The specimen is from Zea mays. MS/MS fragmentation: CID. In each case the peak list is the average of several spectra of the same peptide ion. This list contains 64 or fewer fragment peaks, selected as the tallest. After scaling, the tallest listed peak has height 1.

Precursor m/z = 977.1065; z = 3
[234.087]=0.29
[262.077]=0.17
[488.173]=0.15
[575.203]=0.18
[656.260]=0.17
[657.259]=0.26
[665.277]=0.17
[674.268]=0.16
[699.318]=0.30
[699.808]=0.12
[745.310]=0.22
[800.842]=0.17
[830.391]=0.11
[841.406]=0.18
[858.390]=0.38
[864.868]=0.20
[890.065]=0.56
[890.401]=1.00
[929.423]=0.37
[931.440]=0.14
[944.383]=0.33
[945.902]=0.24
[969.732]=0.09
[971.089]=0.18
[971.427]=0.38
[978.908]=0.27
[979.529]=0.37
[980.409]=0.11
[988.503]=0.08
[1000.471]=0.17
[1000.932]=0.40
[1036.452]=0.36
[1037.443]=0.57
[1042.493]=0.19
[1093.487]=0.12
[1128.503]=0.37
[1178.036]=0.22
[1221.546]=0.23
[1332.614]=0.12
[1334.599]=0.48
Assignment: C(+57.02)TPESVALALC(+57.02)QSDPVLNDGHGGSDSSR
Confidence: fairly high, 90%
Other candidates: none in contention
Mods: carbamidomethylation on C1 and carbamidomethylation on C11
Calculated monoisotopic mass: 2928.2978 Da
Peak labels: 234.09 (a2); 262.08 (b2); 488.17 (b4); 575.20 (b5); 656.26 (b6-H2O); 665.28 (y7); 674.27 (b6); 699.32 (y14 2+); 699.81 (y14 2+ M+1); 745.31 (b7); 830.39 (a8); 858.39 (b8); 890.07 (y26 3+); 890.40 (y26 3+ M+1); 929.42 (b9); 944.38 (y18 2+); 971.09 (prec-H2O 3+); 971.43 (prec-NH3 3+); 1000.93 (y19 2+); 1036.45 (y20 2+); 1042.49 (b10); 1128.50 (y22 2+); 1178.04 (y23 2+); 1221.55 (y24 2+)